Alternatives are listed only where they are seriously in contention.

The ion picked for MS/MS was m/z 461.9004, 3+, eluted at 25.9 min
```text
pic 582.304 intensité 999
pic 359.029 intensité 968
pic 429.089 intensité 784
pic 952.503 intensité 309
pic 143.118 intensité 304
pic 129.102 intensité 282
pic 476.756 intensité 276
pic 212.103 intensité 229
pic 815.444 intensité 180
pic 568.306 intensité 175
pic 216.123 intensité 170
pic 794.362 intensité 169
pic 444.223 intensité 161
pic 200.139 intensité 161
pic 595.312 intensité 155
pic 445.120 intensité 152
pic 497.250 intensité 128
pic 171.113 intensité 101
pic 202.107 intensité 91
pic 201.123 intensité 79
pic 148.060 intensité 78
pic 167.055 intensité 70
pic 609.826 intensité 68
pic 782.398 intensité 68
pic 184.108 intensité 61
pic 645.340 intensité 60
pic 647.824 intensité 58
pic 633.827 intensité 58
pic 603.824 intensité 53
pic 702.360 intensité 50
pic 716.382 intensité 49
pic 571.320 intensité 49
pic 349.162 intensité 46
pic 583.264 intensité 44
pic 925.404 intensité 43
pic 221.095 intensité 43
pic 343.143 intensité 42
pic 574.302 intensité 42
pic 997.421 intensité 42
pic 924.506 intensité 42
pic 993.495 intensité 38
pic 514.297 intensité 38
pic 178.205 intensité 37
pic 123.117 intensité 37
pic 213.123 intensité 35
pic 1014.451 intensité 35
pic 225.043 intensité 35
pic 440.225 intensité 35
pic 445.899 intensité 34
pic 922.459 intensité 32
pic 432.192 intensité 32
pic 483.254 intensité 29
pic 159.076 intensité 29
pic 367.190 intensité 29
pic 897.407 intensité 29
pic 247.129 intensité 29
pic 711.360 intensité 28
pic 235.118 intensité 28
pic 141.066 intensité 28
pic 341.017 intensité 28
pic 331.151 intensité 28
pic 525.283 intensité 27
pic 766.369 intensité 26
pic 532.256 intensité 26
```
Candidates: {"GIAKGSGMIHPNMA": 0.99}
PTMs: none; Elemental formula: C58H98N18O17S2; Precursor error: -0.4 ppm; Intensity explained: 35%; Measured neutral mass: 1382.679 Da; Order taken from the database: G1-I2, A3-K4, G5-S6
What each peak is:
```text
pic 582.304 intensité 999 [b12²⁺]
pic 359.029 intensité 968 [unknown]
pic 429.089 intensité 784 [unknown]
pic 952.503 intensité 309 [b10]
pic 143.118 intensité 304 [a2]
pic 129.102 intensité 282 [unknown]
pic 476.756 intensité 276 [b10²⁺]
pic 212.103 intensité 229 [unknown]
pic 815.444 intensité 180 [b9]
pic 568.306 intensité 175 [unknown]
pic 216.123 intensité 170 [unknown]
pic 794.362 intensité 169 [unknown]
pic 444.223 intensité 161 [unknown]
pic 200.139 intensité 161 [unknown]
pic 595.312 intensité 155 [unknown]
pic 445.120 intensité 152 [unknown]
pic 497.250 intensité 128 [unknown]
pic 171.113 intensité 101 [b2]
pic 202.107 intensité 91 [unknown]
pic 201.123 intensité 79 [unknown]
pic 148.060 intensité 78 [unknown]
pic 167.055 intensité 70 [unknown]
pic 609.826 intensité 68 [unknown]
pic 782.398 intensité 68 [unknown]
pic 184.108 intensité 61 [unknown]
pic 645.340 intensité 60 [unknown]
pic 647.824 intensité 58 [b13²⁺]
pic 633.827 intensité 58 [unknown]
pic 603.824 intensité 53 [unknown]
pic 702.360 intensité 50 [b8]
pic 716.382 intensité 49 [unknown]
pic 571.320 intensité 49 [b7]
pic 349.162 intensité 46 [HPN internal]
pic 583.264 intensité 44 [unknown]
pic 925.404 intensité 43 [unknown]
pic 221.095 intensité 43 [y2]
pic 343.143 intensité 42 [PNM internal]
pic 574.302 intensité 42 [unknown]
pic 997.421 intensité 42 [y10-NH3]
pic 924.506 intensité 42 [a10]
pic 993.495 intensité 38 [unknown]
pic 514.297 intensité 38 [b6]
pic 178.205 intensité 37 [unknown]
pic 123.117 intensité 37 [unknown]
pic 213.123 intensité 35 [unknown]
pic 1014.451 intensité 35 [y10]
pic 225.043 intensité 35 [unknown]
pic 440.225 intensité 35 [unknown]
pic 445.899 intensité 34 [unknown]
pic 922.459 intensité 32 [unknown]
pic 432.192 intensité 32 [y4]
pic 483.254 intensité 29 [unknown]
pic 159.076 intensité 29 [unknown]
pic 367.190 intensité 29 [unknown]
pic 897.407 intensité 29 [unknown]
pic 247.129 intensité 29 [unknown]
pic 711.360 intensité 28 [unknown]
pic 235.118 intensité 28 [unknown]
pic 141.066 intensité 28 [unknown]
pic 341.017 intensité 28 [unknown]
pic 331.151 intensité 28 [unknown]
pic 525.283 intensité 27 [b11²⁺]
pic 766.369 intensité 26 [unknown]
pic 532.256 intensité 26 [unknown]
```

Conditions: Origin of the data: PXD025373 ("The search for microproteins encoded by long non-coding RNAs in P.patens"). The specimen is from Physcomitrium patens. The sample: material: gametophore; extract: endogenous peptides. The peptides under study were measured in the absence of a protease digestion step. Instrument: Q Exactive HF (fragmentation by HCD).